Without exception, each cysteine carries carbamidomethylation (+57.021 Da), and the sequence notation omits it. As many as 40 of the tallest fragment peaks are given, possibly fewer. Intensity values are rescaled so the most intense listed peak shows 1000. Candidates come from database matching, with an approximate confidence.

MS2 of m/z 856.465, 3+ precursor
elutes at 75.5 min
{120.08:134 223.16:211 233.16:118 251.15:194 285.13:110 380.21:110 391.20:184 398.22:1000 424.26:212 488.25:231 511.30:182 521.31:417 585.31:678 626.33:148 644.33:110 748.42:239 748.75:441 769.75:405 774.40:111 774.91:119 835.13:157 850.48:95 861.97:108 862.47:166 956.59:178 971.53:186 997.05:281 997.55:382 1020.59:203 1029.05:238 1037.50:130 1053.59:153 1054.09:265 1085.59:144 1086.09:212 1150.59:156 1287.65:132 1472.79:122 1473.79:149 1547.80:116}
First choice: LFHIDFGYILGRDPKPLPPPM[Oxidation]K
Match confidence: very likely, 90%
Close rivals: -
PTMs: oxidation on M21
Chemical formula: C123H187N29O29S
Share of listed intensity explained: 79%
Backbone bonds with an ion: 8 of 21
Protein: Phosphatidylinositol 3-kinase catalytic subunit type 3 (PIK3C3, Q8NEB9)
Position in protein: 757-778
Precursor neutral mass: 2566.373 Da
Ion assignments: 120.08 (immonium F), 223.16 (int HI-CO), 233.16 (a2+), 251.15 (int HI), 285.13 (int FH), 380.21 (b3-H2O+), 391.20 (y3+), 398.22 (b3+), 424.26 (y4-CH4SO+), 488.25 (y4+), 511.30 (b4+), 521.31 (y5-CH4SO+), 585.31 (y5+), 626.33 (b5+), 769.75 (y20+++), 774.40 (b13++), 774.91 (b13++ isotope), 835.13 (precursor-CH4SO+++), 956.59 (y9-CH4SO+), 971.53 (y17++), 997.05 (y18-CH4SO++), 997.55 (y18-CH4SO++ isotope), 1020.59 (y9+), 1029.05 (y18++), 1053.59 (y19-CH4SO++), 1054.09 (y19-CH4SO++ isotope), 1085.59 (y19++), 1086.09 (y19++ isotope), 1547.80 (b13+)

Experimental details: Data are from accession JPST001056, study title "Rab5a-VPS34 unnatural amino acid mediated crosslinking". The sample originates from Homo sapiens. Conditions of this sample: material: SDS-PAGE gel band of crosslinked product (~126 kDa); treatment: crosslinking with Rab5a(Q79L)-GTP carrying BrCO6K at position 84; crosslinking partner: VPS34 complex II. Digestion was done with trypsin. Data were collected on Orbitrap Fusion Lumos.